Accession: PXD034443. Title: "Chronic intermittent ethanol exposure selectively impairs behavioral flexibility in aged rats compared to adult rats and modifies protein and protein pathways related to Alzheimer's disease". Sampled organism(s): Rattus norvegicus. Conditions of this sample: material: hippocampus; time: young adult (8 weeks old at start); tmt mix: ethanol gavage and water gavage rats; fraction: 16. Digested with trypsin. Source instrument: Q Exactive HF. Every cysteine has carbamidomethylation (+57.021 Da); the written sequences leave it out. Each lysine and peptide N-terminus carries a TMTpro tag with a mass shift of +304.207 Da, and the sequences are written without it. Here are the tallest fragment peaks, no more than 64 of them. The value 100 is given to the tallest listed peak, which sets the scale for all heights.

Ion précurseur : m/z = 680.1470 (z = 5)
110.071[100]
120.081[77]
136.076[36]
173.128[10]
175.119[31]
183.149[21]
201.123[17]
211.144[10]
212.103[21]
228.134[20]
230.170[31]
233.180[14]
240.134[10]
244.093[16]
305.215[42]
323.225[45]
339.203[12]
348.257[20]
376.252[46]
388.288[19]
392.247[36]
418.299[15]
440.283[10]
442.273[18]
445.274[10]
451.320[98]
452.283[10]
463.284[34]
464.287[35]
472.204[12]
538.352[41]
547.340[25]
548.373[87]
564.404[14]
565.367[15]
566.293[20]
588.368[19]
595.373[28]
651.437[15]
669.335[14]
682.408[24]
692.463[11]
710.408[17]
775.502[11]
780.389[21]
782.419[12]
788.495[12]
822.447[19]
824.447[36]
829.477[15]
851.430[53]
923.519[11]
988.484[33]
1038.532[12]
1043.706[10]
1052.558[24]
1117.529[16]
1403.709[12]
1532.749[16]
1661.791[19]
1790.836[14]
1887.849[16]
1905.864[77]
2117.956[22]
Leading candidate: SPVQSADREEEEEDPNLPIQFSGSK
Chance of being right: 99%
Modifications: only the fixed ones
Molecular formula: C133[13C]14H232N34[15N]4O53
Calculated monoisotopic mass: 3395.6978 Da
Precursor mass error: +0.2 ppm
Cleavages seen: 12 of 24
Taxon: Rattus norvegicus
Precursor neutral mass: 3395.699 Da
Stretches of unproven order: P2-V3, Q4-E10, P15-Q20
Marked peaks:
immonium F	120.081
tag ion	305.215
internal PIQ	339.203
b1	392.247
y1	451.320
internal LPIQ	452.283
y2	538.352
b3	588.368
y3	595.373
y4	682.408
y5	829.477
b10	1403.709
b11	1532.749
b12	1661.791
b13	1790.836
b14-18	1887.849
b14	1905.864